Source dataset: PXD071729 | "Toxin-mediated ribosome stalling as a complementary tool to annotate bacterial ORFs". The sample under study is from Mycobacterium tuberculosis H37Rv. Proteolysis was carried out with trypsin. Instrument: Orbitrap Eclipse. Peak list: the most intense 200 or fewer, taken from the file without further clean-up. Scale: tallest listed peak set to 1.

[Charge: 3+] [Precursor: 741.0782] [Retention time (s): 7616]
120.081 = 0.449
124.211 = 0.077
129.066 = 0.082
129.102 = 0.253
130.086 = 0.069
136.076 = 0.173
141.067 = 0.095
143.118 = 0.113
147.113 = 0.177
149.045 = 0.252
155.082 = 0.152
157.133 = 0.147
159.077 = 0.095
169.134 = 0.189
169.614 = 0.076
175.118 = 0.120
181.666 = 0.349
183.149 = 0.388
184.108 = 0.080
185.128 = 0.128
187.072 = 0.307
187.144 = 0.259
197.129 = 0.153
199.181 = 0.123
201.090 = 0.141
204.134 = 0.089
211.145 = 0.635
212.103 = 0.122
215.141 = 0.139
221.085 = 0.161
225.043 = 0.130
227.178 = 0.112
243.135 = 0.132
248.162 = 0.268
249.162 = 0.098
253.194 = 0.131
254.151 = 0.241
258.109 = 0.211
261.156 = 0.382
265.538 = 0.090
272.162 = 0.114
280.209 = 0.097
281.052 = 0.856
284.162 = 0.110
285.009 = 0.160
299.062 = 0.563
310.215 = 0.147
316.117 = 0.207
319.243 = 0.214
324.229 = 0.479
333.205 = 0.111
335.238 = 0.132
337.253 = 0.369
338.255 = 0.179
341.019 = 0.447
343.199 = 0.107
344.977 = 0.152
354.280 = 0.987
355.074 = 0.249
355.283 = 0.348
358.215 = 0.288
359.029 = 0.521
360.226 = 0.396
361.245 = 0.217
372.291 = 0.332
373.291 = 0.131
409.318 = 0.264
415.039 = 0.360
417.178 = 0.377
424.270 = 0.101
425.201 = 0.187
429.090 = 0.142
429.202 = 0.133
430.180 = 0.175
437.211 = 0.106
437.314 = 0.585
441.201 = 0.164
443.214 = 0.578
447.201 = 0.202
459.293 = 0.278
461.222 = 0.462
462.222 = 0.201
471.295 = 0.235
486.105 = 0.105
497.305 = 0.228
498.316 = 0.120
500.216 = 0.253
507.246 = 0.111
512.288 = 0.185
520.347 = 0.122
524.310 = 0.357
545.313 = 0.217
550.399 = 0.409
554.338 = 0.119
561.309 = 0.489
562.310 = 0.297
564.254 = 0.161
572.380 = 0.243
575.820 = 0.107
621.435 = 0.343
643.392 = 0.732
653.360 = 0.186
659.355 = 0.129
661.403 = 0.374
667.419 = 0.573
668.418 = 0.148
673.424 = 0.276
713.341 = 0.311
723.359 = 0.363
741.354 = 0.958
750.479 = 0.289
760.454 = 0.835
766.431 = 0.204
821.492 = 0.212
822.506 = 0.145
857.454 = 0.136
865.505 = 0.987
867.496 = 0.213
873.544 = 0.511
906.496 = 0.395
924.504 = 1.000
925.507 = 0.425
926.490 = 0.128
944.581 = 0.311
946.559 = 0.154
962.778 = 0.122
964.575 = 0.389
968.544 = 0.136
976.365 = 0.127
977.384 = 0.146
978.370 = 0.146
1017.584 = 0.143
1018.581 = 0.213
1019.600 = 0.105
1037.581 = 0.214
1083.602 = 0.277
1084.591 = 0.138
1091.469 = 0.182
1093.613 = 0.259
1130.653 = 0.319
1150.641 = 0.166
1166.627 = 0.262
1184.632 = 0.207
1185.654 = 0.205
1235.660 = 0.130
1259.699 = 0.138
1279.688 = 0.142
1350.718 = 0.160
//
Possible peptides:
  LPVPLFPGFDTLGTLEYITK (99%)
Chemical formula: C108H165N21O29
Taxon: Mycobacterium tuberculosis
Neutral mass: 2220.213 Da
Order not shown by the fragments: L1-P2, P4-L5, P7-G8
Peak assignments:
ion	m/z
y8	924.504
b2	211.145
b6	667.419
y10-NH3²⁺	561.309
imm. F	120.081
y8 13C	925.507
y8-H2O	906.496
a2	183.149
int PGFD	417.178
y4	524.310
int PLF	358.215
b10	1083.602
y2	248.162
b11-H2O	1166.627
y1-H2O	129.102
int TLG-H2O	254.151
y3	361.245
y9	1037.581
y7	867.496
b8	821.492
b11	1184.632
y6	766.431
y5	653.360
int PLFPG	512.288
y1	147.113
imm. Y	136.076
b6 13C	668.418
b3	310.215
b12-H2O	1279.688
b9	968.544
y11-H2O	1235.660
int PLFPGF	659.355
b5	520.347
int PVPLF	554.338
int TLG	272.162
int TLEY	507.246
y2 13C	249.162
y1-NH3	130.086